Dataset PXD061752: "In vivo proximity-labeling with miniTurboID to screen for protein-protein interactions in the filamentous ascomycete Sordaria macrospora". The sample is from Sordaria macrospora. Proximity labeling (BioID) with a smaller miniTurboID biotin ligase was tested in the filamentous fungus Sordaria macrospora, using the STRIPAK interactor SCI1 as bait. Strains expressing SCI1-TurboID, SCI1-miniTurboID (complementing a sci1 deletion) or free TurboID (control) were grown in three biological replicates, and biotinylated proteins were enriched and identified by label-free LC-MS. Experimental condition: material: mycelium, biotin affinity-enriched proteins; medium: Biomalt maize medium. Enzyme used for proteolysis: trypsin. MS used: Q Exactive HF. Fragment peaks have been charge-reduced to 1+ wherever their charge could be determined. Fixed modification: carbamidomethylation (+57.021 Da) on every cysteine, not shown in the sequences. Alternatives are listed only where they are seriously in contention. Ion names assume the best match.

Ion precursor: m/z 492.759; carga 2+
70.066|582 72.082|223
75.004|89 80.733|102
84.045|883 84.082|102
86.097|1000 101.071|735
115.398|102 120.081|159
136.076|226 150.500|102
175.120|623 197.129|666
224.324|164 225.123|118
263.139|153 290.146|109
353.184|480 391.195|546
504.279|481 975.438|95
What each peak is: 84.045: a1 | 86.097: immonium L/I | 101.071: immonium Q | 175.120: y1 | 197.129: a2 | 225.123: b2 | 290.146: y2 | 353.184: b3 | 391.195: y3 | 504.279: y4
Top hit: (-17.03)-QLQQLTDR
Match probability: 0.99
Alternative assignments: -
Bond coverage: 6 of 7
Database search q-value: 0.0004
Source protein: Actin cytoskeleton-regulatory complex protein PAN1 (SMACR_05347, A0A8S8ZSI4)
Position in protein: 746-753
Protein's organism: Sordaria macrospora
Neutral mass: 983.503 Da